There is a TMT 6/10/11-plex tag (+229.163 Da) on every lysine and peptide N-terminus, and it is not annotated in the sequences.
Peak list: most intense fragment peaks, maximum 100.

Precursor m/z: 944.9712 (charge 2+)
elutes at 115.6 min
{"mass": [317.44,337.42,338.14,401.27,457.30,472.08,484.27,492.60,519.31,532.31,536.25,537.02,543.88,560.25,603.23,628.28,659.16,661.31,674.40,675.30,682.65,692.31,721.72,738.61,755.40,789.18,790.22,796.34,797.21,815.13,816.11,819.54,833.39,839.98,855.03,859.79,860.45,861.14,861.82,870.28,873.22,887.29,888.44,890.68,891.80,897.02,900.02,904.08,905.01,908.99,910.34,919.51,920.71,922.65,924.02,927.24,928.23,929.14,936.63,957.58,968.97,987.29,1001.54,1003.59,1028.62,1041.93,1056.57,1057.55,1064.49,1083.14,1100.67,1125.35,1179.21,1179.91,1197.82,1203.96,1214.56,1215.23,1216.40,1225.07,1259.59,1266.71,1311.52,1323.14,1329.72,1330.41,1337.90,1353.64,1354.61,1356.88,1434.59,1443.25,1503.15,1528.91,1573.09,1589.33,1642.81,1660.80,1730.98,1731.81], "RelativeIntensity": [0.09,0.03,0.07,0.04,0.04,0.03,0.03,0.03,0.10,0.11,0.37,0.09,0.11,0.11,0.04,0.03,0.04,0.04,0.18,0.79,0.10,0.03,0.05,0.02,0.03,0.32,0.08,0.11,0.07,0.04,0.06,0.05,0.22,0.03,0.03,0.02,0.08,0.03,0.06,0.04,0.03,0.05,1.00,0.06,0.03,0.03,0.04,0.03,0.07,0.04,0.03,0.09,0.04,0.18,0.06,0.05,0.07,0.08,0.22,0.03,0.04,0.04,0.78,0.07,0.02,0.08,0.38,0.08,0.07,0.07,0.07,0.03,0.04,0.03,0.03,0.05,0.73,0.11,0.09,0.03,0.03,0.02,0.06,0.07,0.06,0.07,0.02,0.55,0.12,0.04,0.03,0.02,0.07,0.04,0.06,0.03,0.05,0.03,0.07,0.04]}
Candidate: SGWDNVPAPAEPTYR (0.99)
Theoretical neutral mass: 1887.9318 Da
Matched intensity: 59%
Bonds covered: 7 of 14
Neutral mass: 1887.928 Da
Order not fixed by the main ion series: S1-W3, P7-A8, P9-E11, P12-T13, Y14-R15
Explained peaks:
338.14 y2 +YR
536.25 y4 +PT
833.39 y7 +PAE
1001.54 y9 +PA
1100.67 y10 +V
1214.56 y11 +N
1329.72 y12 +D
560.25 b3 +SGW
675.30 b4 +D
789.18 b5 +N
888.44 b6 +V
1056.57 b8 +PA
1353.64 b11 +PAE
519.31 y4-NH3
1311.52 y12-H2O
532.31 a3
860.45 a6
790.22 b5 iso1
1057.55 b8 iso1
1354.61 b11 iso1

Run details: Digestion of the proteins employed trypsin. Spectra were recorded on Orbitrap Fusion Lumos using CID fragmentation. MS2 resolution: low (0.5 m/z tolerance).